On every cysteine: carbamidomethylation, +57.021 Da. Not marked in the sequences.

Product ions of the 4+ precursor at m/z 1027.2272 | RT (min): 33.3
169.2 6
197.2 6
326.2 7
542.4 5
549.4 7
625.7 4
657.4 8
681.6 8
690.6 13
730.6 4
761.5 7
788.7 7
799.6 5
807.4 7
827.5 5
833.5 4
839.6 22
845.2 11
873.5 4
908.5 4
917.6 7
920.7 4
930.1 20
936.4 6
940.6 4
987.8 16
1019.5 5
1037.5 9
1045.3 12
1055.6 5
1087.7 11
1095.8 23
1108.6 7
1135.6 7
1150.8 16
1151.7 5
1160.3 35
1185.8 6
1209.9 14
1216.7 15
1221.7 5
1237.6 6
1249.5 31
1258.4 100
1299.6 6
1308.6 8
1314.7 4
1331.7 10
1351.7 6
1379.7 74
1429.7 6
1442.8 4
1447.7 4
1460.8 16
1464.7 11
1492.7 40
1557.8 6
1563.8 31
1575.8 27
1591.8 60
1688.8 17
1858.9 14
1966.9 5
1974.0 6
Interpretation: AAEATESGRFDDEIVPVETDDGLIDEDEGIRPDTTAEK (very high)
Mods: none
Chemical formula: C171H269N45O72
Calculated monoisotopic mass: 4104.8771 Da
Matched intensity: 75%
Annotated peaks: y5 (549.4), y7 +PD (761.5), y8 +R (917.6), y10 +GI (1087.7), y11 +E (1216.7), y12 +D (1331.7), y13 +E (1460.8), y14 +D (1575.8), y14(2+) (788.7), y17 +GLI (1858.9), y17(2+) (930.1), y18 +D (1974.0), y18(2+) (987.8), y19(2+) +D (1045.3), y20(2+) +T (1095.8), y21(2+) +E (1160.3), y23(2+) +PV (1258.4), y33(3+) (1221.7), b9 (873.5), b11 +FD (1135.6), b13 +DE (1379.7), b13(2+) (690.6), b14 +I (1492.7), b15 +V (1591.8), y13-18 (1442.8), y14-18 (1557.8), b4-17 (326.2), b13-18(2+) (681.6), a13 (1351.7), a14 (1464.7), a15 (1563.8), b16(2+) or y15(2+) (845.2), y22(2+) or b23(2+) (1209.9), y15 or b16 (1688.8)

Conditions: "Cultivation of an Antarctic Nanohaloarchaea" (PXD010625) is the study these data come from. Experimental condition: run type: fraction series; organism: Candidatus Nanohaloarchaeum antarcticus with Halorubrum lacusprofundi (enrichment co-culture); material: cells (whole cell protein extract); extract: SDS-PAGE gel slice, in-gel trypsin digest; fraction: gel slice below 52 kDa. The digestion used trypsin. Mass spectrometer: Orbitrap Fusion Lumos. MS2 resolution: low (0.5 m/z tolerance).